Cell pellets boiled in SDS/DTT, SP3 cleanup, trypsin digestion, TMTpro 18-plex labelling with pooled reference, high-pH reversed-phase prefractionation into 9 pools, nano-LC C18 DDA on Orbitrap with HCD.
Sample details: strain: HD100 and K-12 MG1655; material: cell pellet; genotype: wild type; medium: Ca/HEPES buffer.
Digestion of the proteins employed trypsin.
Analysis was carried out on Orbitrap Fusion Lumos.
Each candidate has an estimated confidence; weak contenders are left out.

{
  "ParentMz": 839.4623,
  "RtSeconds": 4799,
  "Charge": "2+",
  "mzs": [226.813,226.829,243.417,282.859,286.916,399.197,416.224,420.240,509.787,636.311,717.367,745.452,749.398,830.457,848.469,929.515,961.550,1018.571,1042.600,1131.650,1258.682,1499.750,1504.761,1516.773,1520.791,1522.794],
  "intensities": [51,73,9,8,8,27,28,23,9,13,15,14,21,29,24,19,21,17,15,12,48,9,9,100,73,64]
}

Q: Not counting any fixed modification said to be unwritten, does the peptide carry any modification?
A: Yes. Modification list: a TMTpro tag on the N-terminus.

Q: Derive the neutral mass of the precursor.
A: Evaluating 2 × (m/z − 1.00728) gives 1676.910 Da.

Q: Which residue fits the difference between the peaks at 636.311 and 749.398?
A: The gap comes to 113.087. The residue that fits is leucine or isoleucine (L/I), residue mass 113.084.

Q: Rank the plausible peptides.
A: (tmtpro)-DSEIVLGLMPGSR
Confidence in the match: 0.99
Other possibilities: n/a

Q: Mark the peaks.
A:
399.197	y4-NH3
416.224	y4
420.240	b1
636.311	b3
717.367	y7
749.398	b4
830.457	y8
848.469	b5
929.515	y9
961.550	b6
1018.571	b7
1042.600	y10
1131.650	b8
1258.682	y12

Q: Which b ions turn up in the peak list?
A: b1, b3, b4, b5, b6, b7 and b8.

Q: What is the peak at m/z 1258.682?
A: The m/z 1258.682 peak is y12, meaning the last 12 residues (SEIVLGLMPGSR), charge 1+.